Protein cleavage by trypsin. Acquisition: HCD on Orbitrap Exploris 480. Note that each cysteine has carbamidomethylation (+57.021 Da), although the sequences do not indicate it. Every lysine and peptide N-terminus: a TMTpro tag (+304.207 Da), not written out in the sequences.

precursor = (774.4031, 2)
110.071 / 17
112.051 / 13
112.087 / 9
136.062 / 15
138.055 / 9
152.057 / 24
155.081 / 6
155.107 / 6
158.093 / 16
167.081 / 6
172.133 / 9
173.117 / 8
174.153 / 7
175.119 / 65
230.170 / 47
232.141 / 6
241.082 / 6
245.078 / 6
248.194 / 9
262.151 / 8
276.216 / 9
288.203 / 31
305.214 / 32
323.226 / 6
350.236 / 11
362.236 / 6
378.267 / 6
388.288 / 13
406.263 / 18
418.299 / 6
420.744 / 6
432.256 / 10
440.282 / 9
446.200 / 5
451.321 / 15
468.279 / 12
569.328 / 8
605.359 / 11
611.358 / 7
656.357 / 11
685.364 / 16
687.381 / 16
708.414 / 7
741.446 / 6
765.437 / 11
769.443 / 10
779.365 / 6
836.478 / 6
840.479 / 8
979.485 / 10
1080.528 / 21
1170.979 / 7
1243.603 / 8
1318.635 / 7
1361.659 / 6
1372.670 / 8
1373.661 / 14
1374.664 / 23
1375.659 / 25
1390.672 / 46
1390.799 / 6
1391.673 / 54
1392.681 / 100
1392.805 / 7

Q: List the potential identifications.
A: YTSLASSANSSR [0.99]

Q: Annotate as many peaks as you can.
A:
imm(R-17) 112.087
y1-17 158.093
y1 175.119
y2 262.151
tag ion 305.214
a1 440.282
y4-17 446.200
b1 468.279
b2 569.328
b3 656.357
a4 741.446
b4 769.443
y8 779.365
b5 840.479
y10 979.485
y11 1080.528

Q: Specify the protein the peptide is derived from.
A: Testis development-related protein (TDRP, Q86YL5), residues 146 to 157.